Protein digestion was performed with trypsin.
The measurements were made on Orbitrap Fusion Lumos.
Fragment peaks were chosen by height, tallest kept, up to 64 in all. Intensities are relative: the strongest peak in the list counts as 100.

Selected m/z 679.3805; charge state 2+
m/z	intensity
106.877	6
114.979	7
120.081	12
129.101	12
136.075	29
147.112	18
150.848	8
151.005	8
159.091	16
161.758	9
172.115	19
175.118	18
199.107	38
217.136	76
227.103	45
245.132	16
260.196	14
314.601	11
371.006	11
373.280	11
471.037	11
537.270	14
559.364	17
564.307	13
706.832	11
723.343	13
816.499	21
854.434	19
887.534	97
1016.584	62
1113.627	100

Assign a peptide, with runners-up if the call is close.
MLPEAGSLWLLK
Confidence: secure
Close rivals: none in contention

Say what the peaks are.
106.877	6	unknown
114.979	7	unknown
120.081	12	unknown
129.101	12	y1-H2O
136.075	29	unknown
147.112	18	y1
150.848	8	unknown
151.005	8	unknown
159.091	16	W immonium
161.758	9	unknown
172.115	19	unknown
175.118	18	unknown
199.107	38	internal-PE-CO
217.136	76	a2
227.103	45	internal-PE
245.132	16	b2
260.196	14	y2
314.601	11	unknown
371.006	11	unknown
373.280	11	y3
471.037	11	unknown
537.270	14	unknown
559.364	17	y4
564.307	13	unknown
706.832	11	unknown
723.343	13	unknown
816.499	21	y7
854.434	19	unknown
887.534	97	y8
1016.584	62	y9
1113.627	100	y10

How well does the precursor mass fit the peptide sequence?
By calculation the m/z is 679.3810, which means an error of -0.8 ppm.

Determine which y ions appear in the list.
y1, y2, y3, y4, y7, y8, y9 and y10.

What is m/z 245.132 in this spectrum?
m/z 245.132 is due to b2, that is, the first 2 residues (ML), charge 1+.